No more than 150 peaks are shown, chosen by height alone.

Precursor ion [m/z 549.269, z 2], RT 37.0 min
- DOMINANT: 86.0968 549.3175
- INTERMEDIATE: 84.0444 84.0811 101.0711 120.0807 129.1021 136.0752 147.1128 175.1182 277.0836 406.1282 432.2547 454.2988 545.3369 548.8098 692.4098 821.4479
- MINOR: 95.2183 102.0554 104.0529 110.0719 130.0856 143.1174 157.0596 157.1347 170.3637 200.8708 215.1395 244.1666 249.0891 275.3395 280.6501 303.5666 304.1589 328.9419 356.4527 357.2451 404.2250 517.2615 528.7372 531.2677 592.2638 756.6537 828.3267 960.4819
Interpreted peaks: immonium E-H2O (84.0444); immonium L/I (86.0968); immonium E (102.0554); immonium M (104.0529); immonium F (120.0807); y1 (175.1182); a2 (249.0891); b2 (277.0836); b3 (406.1282); y4 (432.2547); y5 (545.3369); y6 (692.4098); y7 (821.4479)
Match: M[+15.9949]EEFIGTVR (0.99)
Mods: oxidation on M1
Molecular formula: C47H76N12O16S
Calculated monoisotopic mass: 1096.5223 Da
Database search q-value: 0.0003
Source protein: SOS Ras/Rac guanine nucleotide exchange factor 1 (SOS1, A0AAA9TIR9)
Protein's organism: Bos taurus
Measured neutral mass: 1096.523 Da
Residues whose order the peaks leave open: M1-E2, G6-V8

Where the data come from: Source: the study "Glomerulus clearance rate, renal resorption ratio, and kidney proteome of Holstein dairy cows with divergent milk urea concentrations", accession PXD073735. The sample material stems from Bos taurus. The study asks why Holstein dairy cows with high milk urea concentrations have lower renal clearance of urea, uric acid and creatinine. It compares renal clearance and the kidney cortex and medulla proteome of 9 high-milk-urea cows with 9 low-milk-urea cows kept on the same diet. The proteins underwent trypsin digestion. Measurements were performed with Q Exactive HF as the instrument.